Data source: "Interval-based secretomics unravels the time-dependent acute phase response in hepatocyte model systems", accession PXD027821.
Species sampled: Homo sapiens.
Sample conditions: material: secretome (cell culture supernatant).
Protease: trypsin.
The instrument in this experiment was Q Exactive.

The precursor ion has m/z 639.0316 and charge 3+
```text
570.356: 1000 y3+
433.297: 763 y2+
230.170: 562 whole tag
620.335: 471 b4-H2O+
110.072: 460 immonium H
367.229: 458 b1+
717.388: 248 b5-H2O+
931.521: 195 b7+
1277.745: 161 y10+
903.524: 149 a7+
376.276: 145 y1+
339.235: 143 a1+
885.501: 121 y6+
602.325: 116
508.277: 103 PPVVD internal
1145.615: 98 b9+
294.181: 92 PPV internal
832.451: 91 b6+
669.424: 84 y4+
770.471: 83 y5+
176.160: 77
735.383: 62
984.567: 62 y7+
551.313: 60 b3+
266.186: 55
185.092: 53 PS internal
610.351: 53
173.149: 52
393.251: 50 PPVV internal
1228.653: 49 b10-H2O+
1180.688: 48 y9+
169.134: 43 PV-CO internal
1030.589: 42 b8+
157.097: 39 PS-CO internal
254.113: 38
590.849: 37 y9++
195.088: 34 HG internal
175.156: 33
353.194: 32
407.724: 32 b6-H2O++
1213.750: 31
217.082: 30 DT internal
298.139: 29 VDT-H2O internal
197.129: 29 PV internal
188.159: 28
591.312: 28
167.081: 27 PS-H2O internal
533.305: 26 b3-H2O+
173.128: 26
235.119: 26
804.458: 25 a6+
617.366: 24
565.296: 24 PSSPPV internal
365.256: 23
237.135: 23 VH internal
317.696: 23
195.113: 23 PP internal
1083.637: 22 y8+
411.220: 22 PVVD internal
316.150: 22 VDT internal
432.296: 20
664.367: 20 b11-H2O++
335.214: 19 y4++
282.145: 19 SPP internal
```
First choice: (tmt)-HPSSPPVVDTVHGK(tmt)
Probability: 99%
Competing matches: nothing close
Mods: a TMT 6/10/11-plex tag on the N-terminus and a TMT 6/10/11-plex tag on K14 | Calculated mass: 1914.0729 Da | Precursor mass error: +0.0 ppm | Intensity explained: 89% | Protein: Liver carboxylesterase 1 (CES1, P23141) | Protein positions: 19-32 | Protein's organism: Homo sapiens | Measured neutral mass: 1914.073 Da | Specificity: one end was not made by the enzyme | Order not fixed by the main ion series: P2-S3